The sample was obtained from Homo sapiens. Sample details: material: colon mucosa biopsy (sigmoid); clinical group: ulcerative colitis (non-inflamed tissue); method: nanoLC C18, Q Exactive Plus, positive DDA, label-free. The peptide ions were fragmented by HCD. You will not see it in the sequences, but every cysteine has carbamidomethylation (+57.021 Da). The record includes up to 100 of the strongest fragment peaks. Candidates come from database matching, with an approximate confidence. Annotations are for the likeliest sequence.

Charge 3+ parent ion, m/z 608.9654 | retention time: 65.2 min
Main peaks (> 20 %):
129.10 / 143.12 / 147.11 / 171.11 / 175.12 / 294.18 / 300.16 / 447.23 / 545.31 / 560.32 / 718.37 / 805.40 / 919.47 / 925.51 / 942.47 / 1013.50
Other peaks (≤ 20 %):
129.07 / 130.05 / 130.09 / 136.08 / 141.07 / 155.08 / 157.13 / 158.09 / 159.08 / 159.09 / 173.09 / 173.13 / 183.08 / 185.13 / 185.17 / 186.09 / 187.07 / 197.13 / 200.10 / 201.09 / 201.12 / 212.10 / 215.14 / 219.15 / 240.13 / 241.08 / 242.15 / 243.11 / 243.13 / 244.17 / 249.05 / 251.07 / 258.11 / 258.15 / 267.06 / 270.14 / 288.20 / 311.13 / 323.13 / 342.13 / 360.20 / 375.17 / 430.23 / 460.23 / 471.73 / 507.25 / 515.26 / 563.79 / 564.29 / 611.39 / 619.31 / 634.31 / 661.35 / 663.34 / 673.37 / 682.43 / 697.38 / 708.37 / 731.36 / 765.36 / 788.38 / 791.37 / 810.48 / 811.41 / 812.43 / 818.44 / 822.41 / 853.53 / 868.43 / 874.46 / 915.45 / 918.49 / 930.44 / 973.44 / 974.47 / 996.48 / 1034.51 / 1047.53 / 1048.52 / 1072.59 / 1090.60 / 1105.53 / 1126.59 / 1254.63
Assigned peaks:
158.09: y1-NH3
159.08: a2
175.12: y1
187.07: b2
240.13: internal-LSG-H2O
258.11: b3
258.15: internal-LSG
360.20: y3
447.23: y4
471.73: y8++
507.25: y9++
560.32: y5
563.79: y10++
564.29: y10++ 13C
619.31: y11-NH3++
663.34: y12++
697.38: y6
718.37: y13-H2O++
811.41: y7
868.43: y16-H2O++
942.47: y8
996.48: y9-NH3
1013.50: y9
1126.59: y10
1254.63: y11
Match: ADANQAQLAMNHLSGQR [near certain]
Mods: none | Chemical formula: C73H121N27O26S | Precursor error: +2.6 ppm | Matched intensity: 24% | Cleavages seen: 13 of 16 | Protein match: Polypyrimidine tract-binding protein 3 (PTBP3, O95758) | Neutral mass: 1823.874 Da | Order not shown by the fragments: A1-D2, N4-Q5, G15-Q16